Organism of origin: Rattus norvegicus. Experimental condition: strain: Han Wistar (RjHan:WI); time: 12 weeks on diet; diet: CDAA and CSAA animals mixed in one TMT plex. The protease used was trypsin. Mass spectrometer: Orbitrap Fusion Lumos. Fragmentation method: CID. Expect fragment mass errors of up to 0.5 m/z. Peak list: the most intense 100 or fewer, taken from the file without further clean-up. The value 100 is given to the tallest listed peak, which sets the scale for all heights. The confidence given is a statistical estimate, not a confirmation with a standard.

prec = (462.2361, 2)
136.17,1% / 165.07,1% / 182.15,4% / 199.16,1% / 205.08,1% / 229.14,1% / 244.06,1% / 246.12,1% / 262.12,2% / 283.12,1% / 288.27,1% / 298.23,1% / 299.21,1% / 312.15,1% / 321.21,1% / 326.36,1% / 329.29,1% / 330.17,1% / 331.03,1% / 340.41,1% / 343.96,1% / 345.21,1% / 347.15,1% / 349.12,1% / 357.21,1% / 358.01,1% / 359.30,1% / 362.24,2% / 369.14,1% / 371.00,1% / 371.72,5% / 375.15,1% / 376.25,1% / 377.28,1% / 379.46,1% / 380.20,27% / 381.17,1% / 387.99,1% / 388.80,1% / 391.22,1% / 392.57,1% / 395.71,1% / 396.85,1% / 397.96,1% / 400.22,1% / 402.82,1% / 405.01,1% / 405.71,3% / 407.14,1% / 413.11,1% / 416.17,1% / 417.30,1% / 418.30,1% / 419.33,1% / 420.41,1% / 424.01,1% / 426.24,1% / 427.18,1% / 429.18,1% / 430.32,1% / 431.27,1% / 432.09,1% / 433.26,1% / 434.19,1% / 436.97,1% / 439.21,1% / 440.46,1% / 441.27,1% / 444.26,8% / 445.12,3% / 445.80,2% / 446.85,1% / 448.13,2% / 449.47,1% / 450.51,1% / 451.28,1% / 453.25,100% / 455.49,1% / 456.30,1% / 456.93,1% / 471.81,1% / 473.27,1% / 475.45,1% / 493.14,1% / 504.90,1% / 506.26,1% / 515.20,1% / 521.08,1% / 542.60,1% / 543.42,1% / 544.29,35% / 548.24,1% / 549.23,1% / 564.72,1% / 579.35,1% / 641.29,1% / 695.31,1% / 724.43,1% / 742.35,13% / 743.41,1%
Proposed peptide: [TMT6plex]-DAGAPTY (possible)
Neutral mass: 922.458 Da
What each peak is: 182.15 [y1], 380.20 [y3], 381.17 [y3 iso1], 453.25 [precursor-H2O^2+], 544.29 [b4], 742.35 [b6], 743.41 [b6 iso1]